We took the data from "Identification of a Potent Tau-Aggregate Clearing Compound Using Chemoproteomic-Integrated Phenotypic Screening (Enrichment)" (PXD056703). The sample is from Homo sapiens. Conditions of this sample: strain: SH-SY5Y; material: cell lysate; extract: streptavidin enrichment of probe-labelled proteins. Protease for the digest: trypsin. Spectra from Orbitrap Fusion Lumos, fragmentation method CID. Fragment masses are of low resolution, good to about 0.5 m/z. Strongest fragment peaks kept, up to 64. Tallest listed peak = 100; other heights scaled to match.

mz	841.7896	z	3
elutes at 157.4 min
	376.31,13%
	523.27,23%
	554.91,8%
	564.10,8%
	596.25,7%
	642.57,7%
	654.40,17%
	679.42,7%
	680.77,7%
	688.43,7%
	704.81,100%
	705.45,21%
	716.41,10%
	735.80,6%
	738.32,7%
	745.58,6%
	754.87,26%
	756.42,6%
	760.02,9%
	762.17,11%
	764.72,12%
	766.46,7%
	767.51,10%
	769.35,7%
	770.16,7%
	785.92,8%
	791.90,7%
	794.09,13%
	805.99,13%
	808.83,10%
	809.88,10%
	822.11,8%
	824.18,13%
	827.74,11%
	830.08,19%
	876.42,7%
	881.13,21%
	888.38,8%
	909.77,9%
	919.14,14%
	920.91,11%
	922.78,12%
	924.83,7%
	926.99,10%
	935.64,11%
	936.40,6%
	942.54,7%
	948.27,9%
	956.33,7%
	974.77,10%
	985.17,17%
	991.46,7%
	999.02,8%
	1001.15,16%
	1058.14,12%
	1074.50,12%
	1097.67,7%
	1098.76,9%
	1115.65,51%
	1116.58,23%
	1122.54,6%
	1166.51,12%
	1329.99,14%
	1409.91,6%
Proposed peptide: [TMT6plex]-SPITGN[Deamidated]DLSPPVSFNLMFK[TMT6plex]
Confidence: low
Other candidates: [TMT6plex]-SPITGNDLSPPVSFN[Deamidated]LMFK[TMT6plex] [very low]
The doubt is over which residue is modified.
Peak identities under the best match:
	376.31,13% <y(1)>
	523.27,23% <y(2)>
	554.91,8% <n/a>
	564.10,8% <n/a>
	596.25,7% <n/a>
	642.57,7% <n/a>
	654.40,17% <y(3)>
	679.42,7% <n/a>
	680.77,7% <n/a>
	688.43,7% <n/a>
	704.81,100% <b(12) 2+ or y(10) 2+>
	705.45,21% <n/a>
	716.41,10% <n/a>
	735.80,6% <n/a>
	738.32,7% <n/a>
	745.58,6% <n/a>
	754.87,26% <n/a>
	756.42,6% <n/a>
	760.02,9% <n/a>
	762.17,11% <n/a>
	764.72,12% <n/a>
	766.46,7% <n/a>
	767.51,10% <y(4)>
	769.35,7% <n/a>
	770.16,7% <n/a>
	785.92,8% <n/a>
	791.90,7% <n/a>
	794.09,13% <n/a>
	805.99,13% <n/a>
	808.83,10% <n/a>
	809.88,10% <n/a>
	822.11,8% <b(14) 2+>
	824.18,13% <n/a>
	827.74,11% <n/a>
	830.08,19% <n/a>
	876.42,7% <n/a>
	881.13,21% <n/a>
	888.38,8% <n/a>
	909.77,9% <n/a>
	919.14,14% <n/a>
	920.91,11% <n/a>
	922.78,12% <n/a>
	924.83,7% <n/a>
	926.99,10% <n/a>
	935.64,11% <b(16) 2+>
	936.40,6% <n/a>
	942.54,7% <n/a>
	948.27,9% <n/a>
	956.33,7% <n/a>
	974.77,10% <n/a>
	985.17,17% <n/a>
	991.46,7% <n/a>
	999.02,8% <y(16) 2+>
	1001.15,16% <b(17) 2+>
	1058.14,12% <n/a>
	1074.50,12% <b(18) 2+>
	1097.67,7% <n/a>
	1098.76,9% <n/a>
	1115.65,51% <y(7) or b(9)>
	1116.58,23% <n/a>
	1122.54,6% <n/a>
	1166.51,12% <n/a>
	1329.99,14% <n/a>
	1409.91,6% <n/a>